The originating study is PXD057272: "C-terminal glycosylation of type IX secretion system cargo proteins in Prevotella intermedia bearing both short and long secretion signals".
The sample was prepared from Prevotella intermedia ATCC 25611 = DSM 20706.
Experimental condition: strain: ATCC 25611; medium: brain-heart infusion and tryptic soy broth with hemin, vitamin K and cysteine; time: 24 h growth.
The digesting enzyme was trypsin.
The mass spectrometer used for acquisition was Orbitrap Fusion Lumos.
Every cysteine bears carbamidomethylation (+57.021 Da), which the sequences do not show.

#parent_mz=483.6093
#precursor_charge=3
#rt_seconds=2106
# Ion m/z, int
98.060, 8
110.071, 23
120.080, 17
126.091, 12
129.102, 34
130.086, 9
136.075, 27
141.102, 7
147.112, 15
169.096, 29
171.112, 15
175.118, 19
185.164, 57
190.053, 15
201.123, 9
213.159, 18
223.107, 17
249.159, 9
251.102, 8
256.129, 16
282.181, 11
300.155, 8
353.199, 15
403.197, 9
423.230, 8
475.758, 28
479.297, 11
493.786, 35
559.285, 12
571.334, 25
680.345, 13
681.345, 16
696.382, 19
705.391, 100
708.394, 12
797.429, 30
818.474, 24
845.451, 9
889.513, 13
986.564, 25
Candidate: VLYSPALPEGFKK (confidence 99%)
Modifications: none
Elemental formula: C70H109N15O18
Calculated monoisotopic mass: 1447.8075 Da
Error: -1.0 ppm
Explained intensity: 64%
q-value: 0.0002
Precursor neutral mass: 1447.806 Da
Order taken from the database: V1-L2, Y3-S4, P8-E9, G10-K12
Assignments: [(120.08, "immonium F"), (129.10, "y1-H2O"), (130.09, "y1-NH3"), (136.08, "immonium Y"), (141.10, "internal PA-CO"), (147.11, "y1"), (169.10, "internal PA"), (185.16, "a2"), (213.16, "b2"), (223.11, "internal YS-CO"), (251.10, "internal YS"), (256.13, "internal SPA"), (282.18, "internal PAL"), (353.20, "y6(2+)"), (479.30, "y4"), (493.79, "y9(2+)"), (559.29, "internal PEGFK"), (705.39, "y6"), (818.47, "y7"), (889.51, "y8"), (986.56, "y9")]